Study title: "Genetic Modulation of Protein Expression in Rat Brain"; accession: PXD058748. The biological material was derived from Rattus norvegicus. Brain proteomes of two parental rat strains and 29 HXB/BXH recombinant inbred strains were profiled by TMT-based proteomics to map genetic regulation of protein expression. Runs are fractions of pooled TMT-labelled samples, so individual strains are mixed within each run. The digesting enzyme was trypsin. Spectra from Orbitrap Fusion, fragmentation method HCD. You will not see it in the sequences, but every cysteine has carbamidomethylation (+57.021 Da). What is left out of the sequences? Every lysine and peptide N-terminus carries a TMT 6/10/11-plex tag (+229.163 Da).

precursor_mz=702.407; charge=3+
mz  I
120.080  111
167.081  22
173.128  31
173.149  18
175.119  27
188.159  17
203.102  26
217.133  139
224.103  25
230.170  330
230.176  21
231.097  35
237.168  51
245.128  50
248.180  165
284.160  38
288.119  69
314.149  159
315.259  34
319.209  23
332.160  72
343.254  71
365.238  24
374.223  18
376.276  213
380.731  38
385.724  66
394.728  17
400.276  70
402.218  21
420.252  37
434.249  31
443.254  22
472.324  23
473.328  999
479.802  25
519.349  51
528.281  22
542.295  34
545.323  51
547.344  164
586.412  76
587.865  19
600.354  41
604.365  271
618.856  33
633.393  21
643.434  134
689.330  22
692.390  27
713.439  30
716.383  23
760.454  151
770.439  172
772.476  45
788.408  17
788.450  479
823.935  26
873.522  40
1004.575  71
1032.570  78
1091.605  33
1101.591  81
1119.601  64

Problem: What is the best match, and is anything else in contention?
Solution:
  IGFGPSPFSLTEGLPK: confident, 99%

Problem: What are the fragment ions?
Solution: 376.276: y1; 473.328: y2; 237.168: y2(2+); 586.412: y3; 643.434: y4; 772.476: y5; 873.522: y6; 343.254: b1; 400.276: b2; 547.344: b3; 604.365: b4; 788.450: b6; 1032.570: b8; 1119.601: b9; 770.439: b6-H2O; 1101.591: b9-H2O; 315.259: a1; 519.349: a3; 760.454: a6; 1004.575: a8; 1091.605: a9; 203.102: int TE-CO; 217.133: int PF-CO; 231.097: int TE; 245.128: int PF; 288.119: int TEG; 314.149: int SPF-H2O; 332.160: int SPF; 120.080: Imm-F; 230.170: tag ion

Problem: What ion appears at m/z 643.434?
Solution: m/z 643.434 is due to y4, that is, the last 4 residues (GLPK), charge 1+.

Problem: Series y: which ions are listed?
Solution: y1, y2, y3, y4, y5 and y6.

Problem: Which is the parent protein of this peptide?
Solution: Neurofilament heavy polypeptide (Nefh, P16884), residues 409 to 424.